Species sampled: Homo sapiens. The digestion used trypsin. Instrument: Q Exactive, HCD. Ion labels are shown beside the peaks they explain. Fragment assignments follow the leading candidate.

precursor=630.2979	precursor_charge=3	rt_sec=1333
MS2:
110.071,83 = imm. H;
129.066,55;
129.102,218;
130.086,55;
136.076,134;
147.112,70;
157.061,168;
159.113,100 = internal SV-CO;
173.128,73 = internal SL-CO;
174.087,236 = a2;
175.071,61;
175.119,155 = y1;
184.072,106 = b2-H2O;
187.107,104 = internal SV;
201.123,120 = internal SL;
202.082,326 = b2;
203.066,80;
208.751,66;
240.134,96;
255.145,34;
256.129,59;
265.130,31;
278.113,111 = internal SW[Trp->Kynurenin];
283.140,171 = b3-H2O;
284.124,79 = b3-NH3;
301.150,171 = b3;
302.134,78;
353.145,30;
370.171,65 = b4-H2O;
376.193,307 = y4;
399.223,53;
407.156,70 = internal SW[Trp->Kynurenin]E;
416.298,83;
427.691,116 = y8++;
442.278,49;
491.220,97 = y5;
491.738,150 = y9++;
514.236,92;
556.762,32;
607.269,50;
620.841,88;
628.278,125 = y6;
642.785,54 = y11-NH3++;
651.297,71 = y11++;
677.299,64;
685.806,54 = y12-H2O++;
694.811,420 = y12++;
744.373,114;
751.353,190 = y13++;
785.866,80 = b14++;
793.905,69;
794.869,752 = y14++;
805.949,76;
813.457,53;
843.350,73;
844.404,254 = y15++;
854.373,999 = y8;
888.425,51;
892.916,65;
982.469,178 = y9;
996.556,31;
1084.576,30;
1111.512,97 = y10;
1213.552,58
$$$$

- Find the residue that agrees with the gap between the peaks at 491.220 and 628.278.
  Observed difference: 137.058. Matching residue: histidine (H). Residue mass: 137.059.

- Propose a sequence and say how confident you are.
  NSVSLSW[Trp->Kynurenin]EKPEHDGGSR, good

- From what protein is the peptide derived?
  Titin (TTN, Q8WZ42), residues 22990 to 23006.

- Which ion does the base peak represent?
  mz=854.373; ion=y8; description=the last 8 residues (PEHDGGSR), charge 1+

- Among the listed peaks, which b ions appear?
  b2, b3 and b14.